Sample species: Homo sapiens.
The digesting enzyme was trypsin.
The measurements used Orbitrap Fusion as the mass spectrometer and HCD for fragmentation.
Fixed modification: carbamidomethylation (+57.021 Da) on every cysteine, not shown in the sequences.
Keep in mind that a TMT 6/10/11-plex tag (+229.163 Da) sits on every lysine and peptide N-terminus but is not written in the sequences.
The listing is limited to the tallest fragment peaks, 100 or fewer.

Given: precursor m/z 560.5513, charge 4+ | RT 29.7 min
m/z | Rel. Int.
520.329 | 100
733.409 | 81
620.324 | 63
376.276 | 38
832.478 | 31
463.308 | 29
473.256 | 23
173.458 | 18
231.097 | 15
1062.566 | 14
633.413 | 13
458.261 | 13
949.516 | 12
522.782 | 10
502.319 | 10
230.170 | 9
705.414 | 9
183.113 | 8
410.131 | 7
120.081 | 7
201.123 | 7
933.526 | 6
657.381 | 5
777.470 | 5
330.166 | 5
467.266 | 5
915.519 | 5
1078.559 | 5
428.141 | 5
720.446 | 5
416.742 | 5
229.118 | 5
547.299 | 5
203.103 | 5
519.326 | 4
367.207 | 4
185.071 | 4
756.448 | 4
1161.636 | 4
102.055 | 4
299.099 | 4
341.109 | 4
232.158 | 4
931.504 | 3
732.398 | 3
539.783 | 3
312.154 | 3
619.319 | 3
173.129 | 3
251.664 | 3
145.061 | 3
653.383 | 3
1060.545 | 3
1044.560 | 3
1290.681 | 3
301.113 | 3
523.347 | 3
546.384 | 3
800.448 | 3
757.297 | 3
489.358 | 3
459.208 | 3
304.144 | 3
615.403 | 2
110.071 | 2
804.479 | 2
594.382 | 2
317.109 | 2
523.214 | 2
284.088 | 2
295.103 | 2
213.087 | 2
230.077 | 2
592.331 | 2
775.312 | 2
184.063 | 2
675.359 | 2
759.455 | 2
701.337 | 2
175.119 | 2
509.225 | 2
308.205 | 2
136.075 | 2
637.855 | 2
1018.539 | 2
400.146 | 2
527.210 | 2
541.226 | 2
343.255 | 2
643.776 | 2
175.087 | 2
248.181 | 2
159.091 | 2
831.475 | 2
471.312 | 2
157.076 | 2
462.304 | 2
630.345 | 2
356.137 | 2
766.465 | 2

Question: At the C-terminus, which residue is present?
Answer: That is lysine (K).

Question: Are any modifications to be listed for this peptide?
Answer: Yes, modified as follows: deamidation on N11.

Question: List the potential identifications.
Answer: GADFLVTEVEN[+0.9840]GGSLGSK
How sure: very strong

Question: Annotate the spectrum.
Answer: 102.055 immonium E | 120.081 immonium F | 145.061 int. GS | 173.129 int. VT-CO | 183.113 int. VT-H2O | 201.123 int. VT | 203.103 int. TE-CO | 213.087 int. TE-H2O | 229.118 int. EV | 230.077 int. N[+0.9840]GG | 230.170 intact tag | 231.097 int. TE | 232.158 y(2)^2 | 251.664 y(3)-H2O^2 | 308.205 y(4)-H2O^2 | 312.154 int. VTE-H2O | 317.109 int. N[+0.9840]GGS | 330.166 int. VTE | 376.276 y(1) | 459.208 int. TEVE | 463.308 y(2) | 473.256 b(3) | 502.319 y(3)-H2O | 520.329 y(3) | 539.783 y(9)^2 | 592.331 a(4) | 615.403 y(4)-H2O | 620.324 b(4) | 633.413 y(4) | 705.414 a(5) | 720.446 y(5) | 733.409 b(5) | 759.455 y(6)-H2O | 777.470 y(6) | 804.479 a(6) | 832.478 b(6) | 915.519 b(7)-H2O | 931.504 y(8)-H2O | 933.526 b(7) | 949.516 y(8) | 1044.560 b(8)-H2O | 1060.545 y(9)-H2O | 1062.566 b(8) | 1078.559 y(9) | 1161.636 b(9) | 1290.681 b(10)

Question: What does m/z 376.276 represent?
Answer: m/z 376.276 = y(1); the last residue (K), charge 1+.

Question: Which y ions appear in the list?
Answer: y1, y2, y3, y4, y5, y6, y8 and y9.

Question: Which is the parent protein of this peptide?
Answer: Pyruvate kinase PKM (PKM, P14618), residues 189 to 206.

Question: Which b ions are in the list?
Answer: b3, b4, b5, b6, b7, b8, b9 and b10.